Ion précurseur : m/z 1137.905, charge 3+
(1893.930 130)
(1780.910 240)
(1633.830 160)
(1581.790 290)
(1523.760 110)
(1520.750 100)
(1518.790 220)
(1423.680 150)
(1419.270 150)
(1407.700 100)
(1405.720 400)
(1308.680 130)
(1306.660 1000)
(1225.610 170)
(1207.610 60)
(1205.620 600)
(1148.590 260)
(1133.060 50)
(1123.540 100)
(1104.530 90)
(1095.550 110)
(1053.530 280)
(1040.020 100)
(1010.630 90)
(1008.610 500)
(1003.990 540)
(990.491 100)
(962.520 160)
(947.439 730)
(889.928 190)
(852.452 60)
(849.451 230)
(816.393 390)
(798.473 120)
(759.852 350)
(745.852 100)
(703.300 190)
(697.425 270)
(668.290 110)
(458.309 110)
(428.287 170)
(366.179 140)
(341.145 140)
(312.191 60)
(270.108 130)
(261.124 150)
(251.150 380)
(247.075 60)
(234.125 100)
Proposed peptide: LHDSISEEGHHYLIFDLVTGGELFEDIVAR (near certain, 99%)
Monoisotopic mass: 3410.6783 Da; Share of listed intensity explained: 66%; Bond coverage: 15 of 29; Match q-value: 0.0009; Protein match: Calcium/calmodulin-dependent protein kinase type II subunit alpha (Camk2a, P11798); Organism: Mus musculus; Observed mass: 3410.693 Da
Annotated peaks: {"b2": 251.150, "b3": 366.179, "y4": 458.309, "b12^2": 703.300, "b13^2": 759.852, "b14^2": 816.393, "y7": 849.451, "b15^2": 889.928, "b16^2": 947.439, "y8": 962.520, "b17^2": 1003.990, "b18^2": 1053.530, "b20-H2O^2": 1123.540, "y10": 1148.590, "y11": 1205.620, "y12": 1306.660, "y13": 1405.720, "y25^2": 1423.680, "y14": 1518.790, "y27^2": 1523.760, "y15": 1633.830, "y16": 1780.910}

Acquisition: Derived from Mus musculus. Experimental condition: material: brain. The proteins had been digested by trypsin. MS used: Q Exactive.